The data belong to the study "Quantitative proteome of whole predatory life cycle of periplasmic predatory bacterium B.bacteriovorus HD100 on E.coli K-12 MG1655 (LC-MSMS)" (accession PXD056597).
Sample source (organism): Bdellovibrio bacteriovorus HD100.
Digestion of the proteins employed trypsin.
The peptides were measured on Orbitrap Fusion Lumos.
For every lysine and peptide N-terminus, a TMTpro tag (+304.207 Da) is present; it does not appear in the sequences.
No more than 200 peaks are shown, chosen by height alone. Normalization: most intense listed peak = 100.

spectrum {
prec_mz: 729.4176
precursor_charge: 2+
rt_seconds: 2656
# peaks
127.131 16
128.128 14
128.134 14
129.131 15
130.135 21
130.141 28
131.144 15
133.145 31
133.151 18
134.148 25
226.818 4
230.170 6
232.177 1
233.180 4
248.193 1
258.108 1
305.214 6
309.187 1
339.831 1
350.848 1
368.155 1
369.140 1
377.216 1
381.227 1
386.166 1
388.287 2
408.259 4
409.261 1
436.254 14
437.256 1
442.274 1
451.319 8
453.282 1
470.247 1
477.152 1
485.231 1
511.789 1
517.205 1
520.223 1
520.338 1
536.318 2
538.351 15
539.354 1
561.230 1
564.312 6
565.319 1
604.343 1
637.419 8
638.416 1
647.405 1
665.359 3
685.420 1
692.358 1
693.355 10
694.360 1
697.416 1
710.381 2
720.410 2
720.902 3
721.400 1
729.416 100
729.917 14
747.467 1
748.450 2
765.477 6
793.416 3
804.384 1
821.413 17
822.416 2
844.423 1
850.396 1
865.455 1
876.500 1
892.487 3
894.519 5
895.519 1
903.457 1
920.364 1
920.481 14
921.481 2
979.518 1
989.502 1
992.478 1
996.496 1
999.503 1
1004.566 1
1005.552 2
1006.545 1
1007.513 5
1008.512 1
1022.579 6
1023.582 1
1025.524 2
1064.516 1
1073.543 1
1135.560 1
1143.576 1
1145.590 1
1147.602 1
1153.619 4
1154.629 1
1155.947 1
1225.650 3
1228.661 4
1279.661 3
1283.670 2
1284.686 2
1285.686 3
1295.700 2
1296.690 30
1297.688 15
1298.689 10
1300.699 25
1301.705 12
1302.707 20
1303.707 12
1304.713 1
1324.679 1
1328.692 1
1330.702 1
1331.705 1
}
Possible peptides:
#1 MQEQVSK [99%]
Modifications: only the fixed ones
Precursor mass error: +0.1 ppm
Intensity explained: 71%
Bonds covered: 6 of 6
Protein match: DapD protein (dapD, Q6MM68)
Protein's organism: Bdellovibrio bacteriovorus
Neutral mass: 1456.821 Da
Fragment annotation: parent^2+ at 729.416 | reporter ion at 133.145 | reporter ion at 130.141 | reporter ion at 134.148 | reporter ion at 130.135 | reporter ion at 133.151 | b4 at 821.413 | reporter ion at 127.131 | y2 at 538.351 | reporter ion at 131.144 | reporter ion at 129.131 | b5 at 920.481 | reporter ion at 128.134 | reporter ion at 128.128 | b1 at 436.254 | parent^2+ isotope at 729.917 | b3 at 693.355 | y3 at 637.419 | y1 at 451.319 | b2 at 564.312 | y4 at 765.477 | y6 at 1022.579 | tag ion at 305.214 | b6 at 1007.513 | y5 at 894.519 | a1 at 408.259 | a4 at 793.416 | parent-NH3^2+ at 720.902 | a5 at 892.487 | a3 at 665.359 | y6-NH3 at 1005.552 | parent-H2O^2+ at 720.410 | y4-NH3 at 748.450 | b4 isotope at 822.416 | b5 isotope at 921.481 | a2 at 536.318 | b6 isotope at 1008.512 | y2 isotope at 539.354 | b3 isotope at 694.360 | internal QEQ at 386.166 | y6 isotope at 1023.582 | y4-H2O at 747.467 | parent-NH3^2+ isotope at 721.400 | b6-H2O at 989.502 | internal QE at 258.108 | y6-H2O at 1004.566 | y5 isotope at 895.519 | internal QEQ-H2O at 368.155 | y2-H2O at 520.338 | b1 isotope at 437.256 | a6 at 979.518 | b4-NH3 at 804.384 | b5-NH3 at 903.457 | b2 isotope at 565.319 | a1 isotope at 409.261 | y6^2+ at 511.789 | internal QEQV at 485.231